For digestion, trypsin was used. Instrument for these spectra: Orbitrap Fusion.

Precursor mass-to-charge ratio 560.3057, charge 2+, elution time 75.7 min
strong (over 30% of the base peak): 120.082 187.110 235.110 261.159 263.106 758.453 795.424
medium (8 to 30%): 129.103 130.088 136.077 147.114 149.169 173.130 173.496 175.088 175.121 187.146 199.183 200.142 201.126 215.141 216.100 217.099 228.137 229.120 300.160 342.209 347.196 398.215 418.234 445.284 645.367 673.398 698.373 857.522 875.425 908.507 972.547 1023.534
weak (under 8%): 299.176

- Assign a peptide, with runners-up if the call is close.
  FDVINLAAEK (confident, 99%)

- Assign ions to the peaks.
  - 147.114: y1
- 347.196: y3
- 418.234: y4
- 645.367: y6
- 758.453: y7
- 857.522: y8
- 972.547: y9
- 263.106: b2
- 129.103: y1-H2O
- 130.088: y1-NH3
- 235.110: a2
- 200.142: IN-CO internal
- 228.137: IN internal
- 299.176: NLA internal
- 120.082: Imm-F